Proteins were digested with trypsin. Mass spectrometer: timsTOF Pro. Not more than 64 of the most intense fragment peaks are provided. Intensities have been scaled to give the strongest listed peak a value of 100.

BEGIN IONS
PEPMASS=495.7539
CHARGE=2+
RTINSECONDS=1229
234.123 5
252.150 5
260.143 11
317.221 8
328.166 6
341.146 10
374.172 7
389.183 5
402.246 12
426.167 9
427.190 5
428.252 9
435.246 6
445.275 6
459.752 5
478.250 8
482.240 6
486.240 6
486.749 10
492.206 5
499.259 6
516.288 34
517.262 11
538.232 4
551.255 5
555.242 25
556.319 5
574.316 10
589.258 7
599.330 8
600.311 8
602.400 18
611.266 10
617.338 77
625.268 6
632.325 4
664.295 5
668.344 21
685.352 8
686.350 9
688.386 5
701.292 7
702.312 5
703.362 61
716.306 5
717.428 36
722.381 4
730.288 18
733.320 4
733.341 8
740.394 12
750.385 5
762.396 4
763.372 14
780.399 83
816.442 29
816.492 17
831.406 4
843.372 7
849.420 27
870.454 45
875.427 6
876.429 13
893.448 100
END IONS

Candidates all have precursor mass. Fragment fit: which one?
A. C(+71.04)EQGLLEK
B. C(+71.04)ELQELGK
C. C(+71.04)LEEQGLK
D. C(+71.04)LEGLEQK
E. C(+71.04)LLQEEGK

Choose C, C(+71.04)LEEQGLK. Tally of matched b and y ions: 1 for A, 3 for B, 5 for C, 3 for D and 2 for E.

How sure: 0.99
Labelled peaks:
317.221 y3+ +GLK
445.275 y4+ +Q
574.316 y5+ +E
703.362 y6+ +E
816.442 y7+ +L
428.252 y4-NH3+
685.352 y6-H2O+
260.143 a2+
389.183 a3+